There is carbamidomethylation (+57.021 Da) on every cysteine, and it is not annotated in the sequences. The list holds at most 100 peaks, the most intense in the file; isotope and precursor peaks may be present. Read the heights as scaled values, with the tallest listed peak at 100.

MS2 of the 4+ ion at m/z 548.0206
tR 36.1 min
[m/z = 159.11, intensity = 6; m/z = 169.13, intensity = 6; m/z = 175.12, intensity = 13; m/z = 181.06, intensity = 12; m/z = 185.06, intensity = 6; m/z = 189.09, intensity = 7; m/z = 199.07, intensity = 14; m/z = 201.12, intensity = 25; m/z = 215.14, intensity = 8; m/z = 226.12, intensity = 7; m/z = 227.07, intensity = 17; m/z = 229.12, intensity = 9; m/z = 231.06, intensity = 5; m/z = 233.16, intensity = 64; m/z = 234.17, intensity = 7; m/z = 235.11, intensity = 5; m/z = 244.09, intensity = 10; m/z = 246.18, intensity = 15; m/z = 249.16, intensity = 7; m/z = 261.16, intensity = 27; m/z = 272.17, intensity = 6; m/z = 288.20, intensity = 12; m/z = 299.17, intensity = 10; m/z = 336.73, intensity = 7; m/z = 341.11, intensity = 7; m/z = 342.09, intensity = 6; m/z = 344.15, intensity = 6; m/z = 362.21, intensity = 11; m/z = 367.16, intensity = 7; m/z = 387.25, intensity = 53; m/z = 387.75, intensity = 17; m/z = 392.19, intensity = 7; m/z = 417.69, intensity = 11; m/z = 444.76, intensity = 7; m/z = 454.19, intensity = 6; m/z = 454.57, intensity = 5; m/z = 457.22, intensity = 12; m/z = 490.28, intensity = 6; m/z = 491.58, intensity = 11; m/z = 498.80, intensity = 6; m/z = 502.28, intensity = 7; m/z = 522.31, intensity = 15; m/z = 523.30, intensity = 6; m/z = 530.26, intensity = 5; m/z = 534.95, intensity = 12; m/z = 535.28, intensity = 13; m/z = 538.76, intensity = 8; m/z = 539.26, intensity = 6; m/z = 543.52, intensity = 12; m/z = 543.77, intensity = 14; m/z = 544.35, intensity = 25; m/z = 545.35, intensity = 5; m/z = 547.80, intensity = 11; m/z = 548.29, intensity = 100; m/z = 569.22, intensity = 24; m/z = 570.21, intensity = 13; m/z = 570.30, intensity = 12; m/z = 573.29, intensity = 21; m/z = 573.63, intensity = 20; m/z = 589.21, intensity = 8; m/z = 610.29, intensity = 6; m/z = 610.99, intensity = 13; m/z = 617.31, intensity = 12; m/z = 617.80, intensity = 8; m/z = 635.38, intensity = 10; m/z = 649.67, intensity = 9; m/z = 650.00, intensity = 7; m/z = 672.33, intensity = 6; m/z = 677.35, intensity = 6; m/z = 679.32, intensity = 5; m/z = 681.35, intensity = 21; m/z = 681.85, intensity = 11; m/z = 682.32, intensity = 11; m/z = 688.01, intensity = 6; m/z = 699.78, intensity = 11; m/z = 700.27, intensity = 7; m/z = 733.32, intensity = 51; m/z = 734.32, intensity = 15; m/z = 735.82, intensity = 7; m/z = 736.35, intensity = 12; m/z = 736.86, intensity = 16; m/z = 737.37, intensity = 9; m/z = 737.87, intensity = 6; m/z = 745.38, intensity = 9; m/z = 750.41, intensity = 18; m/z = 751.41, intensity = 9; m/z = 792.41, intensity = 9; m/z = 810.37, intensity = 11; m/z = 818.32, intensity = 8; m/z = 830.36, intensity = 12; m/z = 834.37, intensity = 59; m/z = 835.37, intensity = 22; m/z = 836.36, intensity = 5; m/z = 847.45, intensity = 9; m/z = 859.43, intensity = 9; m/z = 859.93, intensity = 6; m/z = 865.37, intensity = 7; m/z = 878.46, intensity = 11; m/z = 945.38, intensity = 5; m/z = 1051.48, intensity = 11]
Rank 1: QDDLDLQKDDDDTKNALVK
Posterior probability: 99%
Other candidates: none in contention
Modifications: none
Elemental formula: C90H149N25O38
Calculated monoisotopic mass: 2188.0495 Da
Intensity explained: 37%
Bond coverage: 13 of 18
Organism: Mus musculus
Measured neutral mass: 2188.053 Da
Peak identities:
  246.18 y2
  544.35 y5
  336.73 y6++
  387.25 y7++
  444.76 y8++
  502.28 y9++
  617.31 y11++
  681.35 y12++
  454.57 y12+++
  745.38 y13++
  534.95 y14+++
  859.43 y15++
  573.29 y15+++
  610.99 y16+++
  244.09 b2
  736.86 y13-NH3++
  227.07 b2-NH3
  341.11 b3-H2O
  342.09 b3-NH3
  454.19 b4-H2O
  569.22 b5-H2O
  570.21 b5-NH3
  810.37 b7-H2O
  699.78 b12-H2O++
  700.27 b12-NH3++
  543.52 parent-H2O++++
  543.77 parent-NH3++++
  299.17 int NAL
  344.15 int DDL
  387.75 y7++ 13C
  535.28 y14+++ 13C
  545.35 y5 13C
  573.63 y15+++ 13C
  617.80 y11++ 13C
  681.85 y12++ 13C
  737.37 y13-NH3++ 13C
  737.87 y13-NH3++ 13C2
  859.93 y15++ 13C

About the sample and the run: Sample: Mus musculus. The enzyme used for digestion was trypsin. Instrument: Orbitrap Fusion Lumos, HCD.